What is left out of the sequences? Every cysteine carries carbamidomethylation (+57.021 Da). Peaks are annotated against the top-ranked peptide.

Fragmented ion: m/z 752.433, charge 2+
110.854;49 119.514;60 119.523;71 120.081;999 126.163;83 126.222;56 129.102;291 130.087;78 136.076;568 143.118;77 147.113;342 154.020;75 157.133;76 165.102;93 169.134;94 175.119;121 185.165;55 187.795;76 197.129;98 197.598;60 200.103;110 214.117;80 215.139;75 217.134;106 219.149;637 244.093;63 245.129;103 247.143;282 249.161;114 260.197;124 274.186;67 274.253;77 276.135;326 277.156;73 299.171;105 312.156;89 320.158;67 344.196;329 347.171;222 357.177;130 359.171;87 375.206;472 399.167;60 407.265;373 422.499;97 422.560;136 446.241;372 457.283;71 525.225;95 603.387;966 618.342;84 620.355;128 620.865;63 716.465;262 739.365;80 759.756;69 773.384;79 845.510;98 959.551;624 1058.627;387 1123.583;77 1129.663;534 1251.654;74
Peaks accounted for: 120.08 -> immonium F | 129.10 -> y1-H2O | 130.09 -> y1-NH3 | 147.11 -> y1 | 169.13 -> internal PV-CO | 197.13 -> internal PV | 200.10 -> internal QA | 214.12 -> internal VN | 219.15 -> a2 | 244.09 -> internal NE | 247.14 -> b2 | 260.20 -> y2 | 276.14 -> internal FQ | 299.17 -> internal QAV | 344.20 -> internal PVF | 347.17 -> internal FQA | 357.18 -> internal NEL | 375.21 -> b3 | 407.27 -> y3 | 446.24 -> b4 | 457.28 -> internal LPVF | 603.39 -> y5 | 620.36 -> y11-H2O^2+ | 716.47 -> y6 | 845.51 -> y7 | 959.55 -> y8 | 1058.63 -> y9 | 1129.66 -> y10
Ranking:
1) VFQAVNELPVFLK (confident, 99%)
Calculated monoisotopic mass: 1502.8497 Da
Bonds covered: 10 of 12
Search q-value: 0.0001
Source protein: Cytochrome c oxidase subunit 7A-like 2, isoform A (COX7AL2, Q6IHY5)
Organism: Drosophila melanogaster
Observed mass: 1502.851 Da

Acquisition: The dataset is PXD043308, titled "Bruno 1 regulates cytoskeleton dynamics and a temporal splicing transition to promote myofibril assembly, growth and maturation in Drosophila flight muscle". Organism of origin: Drosophila melanogaster. Sample details: material: flight muscle. The proteins had been digested by trypsin. Instrument = Q Exactive HF; fragmentation = HCD.